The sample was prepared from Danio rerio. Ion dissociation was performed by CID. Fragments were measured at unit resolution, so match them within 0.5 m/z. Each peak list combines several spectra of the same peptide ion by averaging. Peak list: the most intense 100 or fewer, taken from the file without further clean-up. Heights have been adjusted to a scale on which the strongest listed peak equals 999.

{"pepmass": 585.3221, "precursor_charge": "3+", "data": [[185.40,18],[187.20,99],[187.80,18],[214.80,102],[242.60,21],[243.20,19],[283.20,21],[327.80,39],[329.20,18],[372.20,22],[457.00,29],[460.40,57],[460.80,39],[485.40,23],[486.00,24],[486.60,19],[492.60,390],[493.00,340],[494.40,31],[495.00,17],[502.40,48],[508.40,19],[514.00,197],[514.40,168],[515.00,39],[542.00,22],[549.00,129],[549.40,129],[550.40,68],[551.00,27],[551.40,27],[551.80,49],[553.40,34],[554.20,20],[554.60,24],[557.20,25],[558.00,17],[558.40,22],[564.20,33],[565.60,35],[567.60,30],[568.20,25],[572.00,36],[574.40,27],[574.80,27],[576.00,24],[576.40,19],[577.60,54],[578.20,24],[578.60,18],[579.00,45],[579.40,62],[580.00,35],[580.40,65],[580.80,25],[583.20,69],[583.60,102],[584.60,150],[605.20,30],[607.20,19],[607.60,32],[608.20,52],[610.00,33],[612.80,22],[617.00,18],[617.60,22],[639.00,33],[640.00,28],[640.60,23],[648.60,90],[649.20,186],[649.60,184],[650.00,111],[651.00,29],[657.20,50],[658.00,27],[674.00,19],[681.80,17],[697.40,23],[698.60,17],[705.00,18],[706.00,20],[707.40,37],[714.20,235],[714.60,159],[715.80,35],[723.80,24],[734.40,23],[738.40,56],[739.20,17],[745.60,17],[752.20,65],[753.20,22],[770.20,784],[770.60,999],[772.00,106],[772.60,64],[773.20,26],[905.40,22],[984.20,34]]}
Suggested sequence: TIIEEAIPM(ox)VSGPKPR
Confidence: 0.90
Other contenders: none
Mods: oxidation on M9
Formula: C77H132N20O24S
Theoretical neutral mass: 1752.9444 Da
Matched intensity: 32%
Residues the ladder does not order: T1-I2, E5-A6, P8-R16
Peak labels: 214.80 b2; 457.00 b4; 492.60 y9++; 514.00 y14+++; 549.00 y10++; 649.20 y12++; 657.20 b6; 714.20 y13++; 770.60 y14++